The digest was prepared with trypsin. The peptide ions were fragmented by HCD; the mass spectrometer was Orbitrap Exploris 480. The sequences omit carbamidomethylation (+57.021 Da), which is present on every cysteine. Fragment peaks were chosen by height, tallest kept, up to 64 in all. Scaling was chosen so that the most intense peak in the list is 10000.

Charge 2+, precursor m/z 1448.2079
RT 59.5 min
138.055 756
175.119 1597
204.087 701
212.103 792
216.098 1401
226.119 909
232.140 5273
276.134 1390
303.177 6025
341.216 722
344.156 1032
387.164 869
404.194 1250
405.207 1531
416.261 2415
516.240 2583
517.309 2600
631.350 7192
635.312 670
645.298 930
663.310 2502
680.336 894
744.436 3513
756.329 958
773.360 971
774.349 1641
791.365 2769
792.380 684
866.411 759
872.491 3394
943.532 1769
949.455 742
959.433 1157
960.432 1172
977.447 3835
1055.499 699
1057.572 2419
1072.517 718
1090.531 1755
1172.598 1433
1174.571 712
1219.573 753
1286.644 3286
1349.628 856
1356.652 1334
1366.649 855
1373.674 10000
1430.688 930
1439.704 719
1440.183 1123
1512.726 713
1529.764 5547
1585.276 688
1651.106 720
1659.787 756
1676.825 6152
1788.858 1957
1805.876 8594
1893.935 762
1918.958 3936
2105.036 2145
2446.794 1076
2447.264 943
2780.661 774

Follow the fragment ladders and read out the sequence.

The precursor appears at m/z 1448.2079 with charge 2+; its neutral mass is 2894.401 Da.

y ladder from the C-terminus, baseline water + proton = 19.018:
y1 175.119: +156.101 = R
y2 232.140: +57.021 = G
y3 303.177: +71.037 = A
y4 416.261: +113.084 = L/I
y5 517.309: +101.048 = T
y6 631.350: +114.041 = N
y7 744.436: +113.086 = L/I
y8 872.491: +128.055 = Q
y9 943.532: +71.041 = A
y10 1057.572: +114.040 = N
y11 1172.598: +115.026 = D
y12 1286.644: +114.046 = N
y13 1373.674: +87.030 = S
y? 1529.764: +156.090 = a mass that would fit R, or G + V
y? 1676.825: +147.061 = F
y? 1805.876: +129.051 = E
y? 1918.958: +113.082 = L/I
y? 2105.036: +186.078 = W
Mass difference, last y ion to MH+: 790.37 = a gap (residues unknown)

b series from the N-terminal end, starting value H+ (1.007):
b? 516.240: +515.233 = a gap (residues unknown)
b? 663.310: +147.070 = F
b? 791.365: +128.055 = Q
b? 977.447: +186.082 = W
b? 1090.531: +113.084 = L/I
b? 1219.573: +129.042 = E
b? 1366.649: +147.076 = F

That gives <515.233>FQWLEF<156.090>SNDNAQLNTLAGR; these steps do not settle the rest. I and L are not distinguished.

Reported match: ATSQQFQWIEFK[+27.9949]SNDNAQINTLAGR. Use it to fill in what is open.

515.233: ATSQQ, 515.234 by calculation
156.090: K[+27.9949], 156.090 by calculation
The whole peptide comes to 2894.395 Da, against 2894.401 measured.

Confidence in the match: 0.90
Peak annotations: y(1) (175.119); internal SQ (216.098); y(2) (232.140); internal QF (276.134); y(3) (303.177); internal SQQ (344.156); internal QQF (404.194); y(4) (416.261); b(5) (516.240); y(5) (517.309); y(6) (631.350); y(12)-17^2 (635.312); b(6)-18 (645.298); b(6) (663.310); y(7) (744.436); b(7)-18 (773.360); b(7) (791.365); y(8) (872.491); y(9) (943.532); a(8) (949.455); b(8)-18 (959.433); b(8)-18 M+1 (960.432); b(8) (977.447); y(10) (1057.572); b(9)-18 (1072.517); b(9) (1090.531); y(11) (1172.598); b(10) (1219.573); y(12) (1286.644); y(13)-17 (1356.652); b(11) (1366.649); y(13) (1373.674); y(14)-17 (1512.726); y(14) (1529.764); y(15) (1676.825); y(16)-17 (1788.858); y(16) (1805.876); y(17) (1918.958); y(18) (2105.036)